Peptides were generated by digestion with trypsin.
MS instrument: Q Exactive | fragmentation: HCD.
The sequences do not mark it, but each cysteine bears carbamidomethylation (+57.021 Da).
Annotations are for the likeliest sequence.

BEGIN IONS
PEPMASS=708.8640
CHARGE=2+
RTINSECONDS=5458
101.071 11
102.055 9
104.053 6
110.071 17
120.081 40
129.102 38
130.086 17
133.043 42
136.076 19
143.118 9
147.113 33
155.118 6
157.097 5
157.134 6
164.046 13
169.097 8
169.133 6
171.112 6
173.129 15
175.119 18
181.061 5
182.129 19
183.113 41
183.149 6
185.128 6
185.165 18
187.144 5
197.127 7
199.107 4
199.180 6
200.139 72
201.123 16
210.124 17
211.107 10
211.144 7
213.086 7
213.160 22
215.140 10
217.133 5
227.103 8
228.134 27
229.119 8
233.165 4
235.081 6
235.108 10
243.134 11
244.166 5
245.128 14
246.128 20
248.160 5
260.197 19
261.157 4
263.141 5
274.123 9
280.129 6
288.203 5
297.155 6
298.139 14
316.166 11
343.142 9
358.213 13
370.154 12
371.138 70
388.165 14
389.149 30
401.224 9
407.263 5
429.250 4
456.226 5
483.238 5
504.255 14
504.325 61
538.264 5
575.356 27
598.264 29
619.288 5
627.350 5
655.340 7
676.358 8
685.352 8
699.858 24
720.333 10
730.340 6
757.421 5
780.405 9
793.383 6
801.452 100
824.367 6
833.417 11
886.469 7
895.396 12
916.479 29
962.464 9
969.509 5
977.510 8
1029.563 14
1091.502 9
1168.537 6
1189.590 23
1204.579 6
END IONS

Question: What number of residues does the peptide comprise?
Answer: It has 12 residues.

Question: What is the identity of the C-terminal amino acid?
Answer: K = lysine.

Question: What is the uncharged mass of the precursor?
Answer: A neutral mass of 1415.713 Da follows from (m/z − 1.00728) × 2.

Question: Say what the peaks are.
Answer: 101.071 (a1), 102.055 (immonium E), 120.081 (immonium F), 129.102 (y1-H2O), 130.086 (y1-NH3), 133.043 (immonium C(cam)), 147.113 (y1), 169.097 (internal-AP), 199.107 (internal-PE-CO), 200.139 (a2), 201.123 (internal-LD-CO), 210.124 (b2-H2O), 211.107 (b2-NH3), 213.086 (internal-DP), 217.133 (internal-PF-CO), 227.103 (internal-PE), 228.134 (b2), 229.119 (internal-LD), 233.165 (internal-FL-CO), 245.128 (internal-PF), 246.128 (internal-CL-CO), 260.197 (y2), 261.157 (internal-FL), 274.123 (internal-CL), 280.129 (internal-PEA-H2O), 298.139 (internal-PEA), 316.166 (internal-APF), 358.213 (internal-PFL), 370.154 (b3-H2O), 371.138 (b3-NH3), 388.165 (b3), 389.149 (internal-CLD), 401.224 (y7^2), 407.263 (y3), 429.250 (internal-APFL), 483.238 (b4-H2O), 575.356 (y5), 598.264 (b5-H2O), 699.858 (parent-H2O^2), 801.452 (y7), 824.367 (b7-H2O), 895.396 (b8-H2O), 916.479 (y8), 1029.563 (y9), 1189.590 (y10)

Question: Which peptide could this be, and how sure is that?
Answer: {"QVCLDPEAPFLK": "very strong"}